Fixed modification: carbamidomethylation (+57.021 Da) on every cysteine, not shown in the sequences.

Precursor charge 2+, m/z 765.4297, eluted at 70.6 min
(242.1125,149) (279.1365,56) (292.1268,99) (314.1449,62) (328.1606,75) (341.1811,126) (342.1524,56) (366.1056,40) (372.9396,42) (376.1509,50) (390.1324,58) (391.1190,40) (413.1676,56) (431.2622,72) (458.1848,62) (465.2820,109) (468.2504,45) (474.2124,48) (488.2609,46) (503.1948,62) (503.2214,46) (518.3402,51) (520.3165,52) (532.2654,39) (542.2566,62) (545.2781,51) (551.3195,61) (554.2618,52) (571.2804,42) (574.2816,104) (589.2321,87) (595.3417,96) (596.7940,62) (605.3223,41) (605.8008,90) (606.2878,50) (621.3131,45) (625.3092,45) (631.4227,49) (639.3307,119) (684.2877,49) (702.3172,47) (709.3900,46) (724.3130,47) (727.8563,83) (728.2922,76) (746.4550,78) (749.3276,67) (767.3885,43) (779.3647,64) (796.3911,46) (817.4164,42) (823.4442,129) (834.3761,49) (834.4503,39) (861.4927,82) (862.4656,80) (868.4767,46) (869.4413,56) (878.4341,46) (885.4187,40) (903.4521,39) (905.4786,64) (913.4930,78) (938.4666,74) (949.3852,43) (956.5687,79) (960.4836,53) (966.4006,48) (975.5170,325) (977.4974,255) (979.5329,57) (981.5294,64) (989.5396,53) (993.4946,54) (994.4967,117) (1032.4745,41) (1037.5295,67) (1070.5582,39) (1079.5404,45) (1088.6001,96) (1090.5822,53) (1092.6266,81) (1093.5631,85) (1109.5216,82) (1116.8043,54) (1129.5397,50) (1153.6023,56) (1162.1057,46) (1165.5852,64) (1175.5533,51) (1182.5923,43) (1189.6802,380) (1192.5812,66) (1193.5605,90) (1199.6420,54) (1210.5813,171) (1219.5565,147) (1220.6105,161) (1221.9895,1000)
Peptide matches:
* [+26.0157]-TNVPLSELVYGALK, probability 80%
Precursor neutral mass: 1528.845 Da
Peak annotations:
242.1125 → b2
341.1811 → b3
551.3195 → b5
595.3417 → y11++
621.3131 → b6-NH3
767.3885 → b7
862.4656 → b8-H2O
979.5329 → b9
1092.6266 → y10
1182.5923 → b11-NH3
1189.6802 → y11
1199.6420 → b11

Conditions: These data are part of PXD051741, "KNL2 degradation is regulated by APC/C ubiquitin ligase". The sample derives from Arabidopsis thaliana. Sample details: extract: IgG bead affinity purification, in-gel tryptic digest. Digested with trypsin. The measurements were made on maXis.